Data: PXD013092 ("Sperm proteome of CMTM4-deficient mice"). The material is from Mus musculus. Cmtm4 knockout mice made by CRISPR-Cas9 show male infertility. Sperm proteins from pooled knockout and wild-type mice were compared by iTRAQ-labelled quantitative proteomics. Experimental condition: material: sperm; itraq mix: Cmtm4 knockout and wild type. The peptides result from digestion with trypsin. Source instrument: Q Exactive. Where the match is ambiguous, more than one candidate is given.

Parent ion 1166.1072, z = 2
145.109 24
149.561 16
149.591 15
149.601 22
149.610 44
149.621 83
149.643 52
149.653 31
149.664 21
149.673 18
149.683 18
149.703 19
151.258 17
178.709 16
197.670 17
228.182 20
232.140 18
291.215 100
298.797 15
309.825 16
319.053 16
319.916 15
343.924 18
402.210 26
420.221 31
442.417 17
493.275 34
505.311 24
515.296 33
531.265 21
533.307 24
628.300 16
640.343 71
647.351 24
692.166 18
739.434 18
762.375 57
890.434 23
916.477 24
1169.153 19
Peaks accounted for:
291.215: y1
493.275: y3
640.343: y4
232.140: b1
420.221: b3
533.307: b4
647.351: b5
762.375: b6
890.434: b7
402.210: b3-H2O
515.296: b4-H2O
505.311: a4
145.109: tag ion
Sequence: [iTRAQ4plex]-STSLNDQLGQVQYIFSDK[iTRAQ4plex]
Estimated probability: 0.99
Modified residues: an iTRAQ 4-plex tag on the N-terminus and an iTRAQ 4-plex tag on K18 | Elemental formula: C97[13C]6H163N25[15N]2O34 | Calculated mass: 2330.1998 Da | Precursor mass error: +0.0 ppm | Matched intensity: 44% | Bond coverage: 9 of 17 | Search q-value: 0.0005 | Residues whose order the peaks leave open: T2-S3, L8-I14, S16-D17